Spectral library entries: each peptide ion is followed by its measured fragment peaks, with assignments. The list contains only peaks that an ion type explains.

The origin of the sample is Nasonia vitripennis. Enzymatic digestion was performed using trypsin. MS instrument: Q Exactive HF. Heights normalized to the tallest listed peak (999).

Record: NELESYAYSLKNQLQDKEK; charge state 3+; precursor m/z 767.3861
215.14 <135>[int. EL-CO] 216.10 <664>[a2] 226.08 <314>[b2-H2O] 243.13 <178>[int. EL] 244.09 <999>[b2] 322.14 <103>[int. SYA] 357.18 <418>[b3] 404.25 <191>[y3]
519.28 <142>[y4] 647.33 <123>[y5] 665.87 <143>[y11++] 747.40 <239>[y12++] 760.42 <116>[y6] 782.92 <260>[y13++] 864.45 <216>[y14++] 899.45 <143>[y15-NH3++]
907.97 <684>[y15++] 963.49 <245>[y16-H2O++] 972.49 <803>[y16++] 1002.52 <295>[y8] 1020.51 <123>[y17-NH3++] 1029.03 <902>[y17++] 1130.61 <166>[y9] 1330.74 <163>[y11]
1493.79 <112>[y12]
Confidence in the match: secure

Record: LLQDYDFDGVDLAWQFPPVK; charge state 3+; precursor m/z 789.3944
199.18 <167>[a2] 201.12 <220>[int. DL-CO] 227.18 <160>[b2] 229.12 <93>[int. DL] 242.15 <86>[int. LQ] 294.18 <100>[y5++] 315.14 <89>[int. WQ] 343.24 <115>[y3]
440.29 <999>[y4] 587.36 <270>[y5] 698.40 <127>[y6-NH3] 715.42 <140>[y6] 748.35 <91>[b6] 901.49 <421>[y7] 972.53 <292>[y8] 1010.46 <87>[b8]
1067.47 <102>[b9] 1200.64 <179>[y10] 1281.57 <165>[b11]
Confidence in the match: secure